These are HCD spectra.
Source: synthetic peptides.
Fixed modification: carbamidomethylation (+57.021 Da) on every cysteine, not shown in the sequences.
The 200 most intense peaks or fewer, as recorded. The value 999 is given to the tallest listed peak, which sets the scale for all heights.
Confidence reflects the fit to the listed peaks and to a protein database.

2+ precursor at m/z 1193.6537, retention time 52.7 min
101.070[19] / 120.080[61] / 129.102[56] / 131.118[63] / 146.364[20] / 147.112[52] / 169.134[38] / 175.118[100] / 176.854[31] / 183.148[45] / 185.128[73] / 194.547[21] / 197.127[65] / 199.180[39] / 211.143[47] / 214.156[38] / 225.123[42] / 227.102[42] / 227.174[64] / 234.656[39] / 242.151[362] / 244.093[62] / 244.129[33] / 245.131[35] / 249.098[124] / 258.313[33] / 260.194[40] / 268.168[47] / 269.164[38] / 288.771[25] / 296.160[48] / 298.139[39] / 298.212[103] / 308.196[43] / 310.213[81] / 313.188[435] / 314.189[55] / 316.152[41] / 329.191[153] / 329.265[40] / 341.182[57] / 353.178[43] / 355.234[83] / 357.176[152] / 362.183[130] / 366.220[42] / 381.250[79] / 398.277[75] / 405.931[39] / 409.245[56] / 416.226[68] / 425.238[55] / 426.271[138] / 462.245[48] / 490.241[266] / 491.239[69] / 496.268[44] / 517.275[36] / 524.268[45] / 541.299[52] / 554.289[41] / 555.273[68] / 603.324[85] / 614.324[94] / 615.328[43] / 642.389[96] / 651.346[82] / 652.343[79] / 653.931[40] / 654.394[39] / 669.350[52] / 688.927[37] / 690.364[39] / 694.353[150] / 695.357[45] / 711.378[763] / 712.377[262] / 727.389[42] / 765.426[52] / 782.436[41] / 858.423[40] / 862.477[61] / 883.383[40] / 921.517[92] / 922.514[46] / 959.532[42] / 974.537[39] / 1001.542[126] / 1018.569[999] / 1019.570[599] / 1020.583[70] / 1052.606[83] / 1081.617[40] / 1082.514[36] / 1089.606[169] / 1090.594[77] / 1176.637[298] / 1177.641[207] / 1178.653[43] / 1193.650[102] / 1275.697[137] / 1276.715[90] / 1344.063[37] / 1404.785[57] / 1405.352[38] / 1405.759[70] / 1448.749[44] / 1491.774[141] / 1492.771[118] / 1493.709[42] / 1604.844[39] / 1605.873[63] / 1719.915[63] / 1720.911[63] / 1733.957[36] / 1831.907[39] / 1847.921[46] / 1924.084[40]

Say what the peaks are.
  175.12 y1 +R
  329.19 y3 +PG
  416.23 y4 +S
  517.28 y5 +T
  614.32 y6 +P
  711.38 y7 +P
  921.52 y9 +PL
  1018.57 y10 +P
  1089.61 y11 +A
  1176.64 y12 +S
  1275.70 y13 +V
  1491.77 y15 +SE
  1604.84 y16 +L
  1719.92 y17 +D
  1847.92 y18 +Q
  242.15 b2 +LQ
  313.19 b3 +A
  426.27 b4 +L
  782.44 b7 +LQD
  694.35 y7-NH3
  1001.54 y10-NH3
  225.12 b2-NH3
  296.16 b3-NH3
  409.25 b4-NH3
  765.43 b7-NH3
  1448.75 b14-NH3
  214.16 a2
  398.28 a4
  1193.65 precursor++
  183.15 int(PL-CO)
  185.13 int(AL)
  199.18 int(LL-CO)
  211.14 int(PL)
  227.17 int(LL)
  244.09 int(QD)
  298.14 int(DLS-H2O)
  298.21 int(ALL)
  308.20 int(PPL)
  316.15 int(DLS)
  355.23 int(LLQ)
  357.18 int(LQD)
  101.07 immonium Q
  314.19 b3 13C
  615.33 y6 13C
  695.36 y7-NH3 13C
  712.38 y7 13C
  922.51 y9 13C
  1019.57 y10 13C
  1177.64 y12 13C
  1178.65 y12 13C2
  1492.77 y15 13C
  1720.91 y17 13C

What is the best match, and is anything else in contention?
LQALLQDLSEVSAPPLPPTSPGR
Match probability: 99%
Also possible: none close

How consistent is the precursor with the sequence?
Computed m/z 1193.6525, giving +1.0 ppm error.

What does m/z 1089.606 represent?
Ion: y11. m/z: 1089.606. Corresponds to the last 11 residues (APPLPPTSPGR), charge 1+.

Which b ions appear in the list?
b2, b3, b4 and b7.

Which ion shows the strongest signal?
It is y10 at m/z 1018.569: the last 10 residues (PPLPPTSPGR), charge 1+.